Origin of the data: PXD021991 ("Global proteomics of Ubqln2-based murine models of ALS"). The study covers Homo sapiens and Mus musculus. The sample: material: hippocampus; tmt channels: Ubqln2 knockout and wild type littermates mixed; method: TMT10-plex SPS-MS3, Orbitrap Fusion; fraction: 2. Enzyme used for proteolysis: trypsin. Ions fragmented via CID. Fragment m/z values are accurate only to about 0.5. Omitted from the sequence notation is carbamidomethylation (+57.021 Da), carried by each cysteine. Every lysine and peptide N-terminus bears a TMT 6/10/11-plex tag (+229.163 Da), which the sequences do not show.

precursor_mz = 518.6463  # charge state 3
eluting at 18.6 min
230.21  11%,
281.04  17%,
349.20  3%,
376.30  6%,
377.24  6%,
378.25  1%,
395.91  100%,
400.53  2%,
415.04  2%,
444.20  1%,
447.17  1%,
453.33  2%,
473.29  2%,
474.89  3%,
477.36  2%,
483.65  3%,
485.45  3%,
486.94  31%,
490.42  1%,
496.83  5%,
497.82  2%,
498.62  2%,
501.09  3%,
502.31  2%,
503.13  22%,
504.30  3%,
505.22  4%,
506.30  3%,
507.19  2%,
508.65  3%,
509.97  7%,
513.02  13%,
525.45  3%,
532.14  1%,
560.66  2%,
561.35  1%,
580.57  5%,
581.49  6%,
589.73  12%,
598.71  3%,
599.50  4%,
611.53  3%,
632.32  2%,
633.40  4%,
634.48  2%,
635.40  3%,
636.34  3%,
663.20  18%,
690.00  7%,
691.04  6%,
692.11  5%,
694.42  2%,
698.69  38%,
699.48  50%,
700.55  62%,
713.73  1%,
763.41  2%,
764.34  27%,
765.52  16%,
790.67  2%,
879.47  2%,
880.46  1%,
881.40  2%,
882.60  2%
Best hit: FQGSDGKK, probability 98%
Modifications: only the fixed ones
Formula: C61[13C]12H119N14[15N]3O19
Monoisotopic mass: 1552.9182 Da
Error: -0.7 ppm
Bonds covered: 6 of 7
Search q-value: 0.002
Residues the ladder does not order: G6-K7
Peak labels: y1+ = 376.30 | y3++ = 395.91 | y4++ = 453.33 | y5++ = 496.83 | y6++ = 525.45 | b1+ = 377.24 | b2+ = 505.22 | b5+ = 764.34 | a1+ = 349.20 | b7++ or y7++ = 589.73 | parent-H2O+++ = 513.02 | b1+ isotope = 378.25 | b5+ isotope = 765.52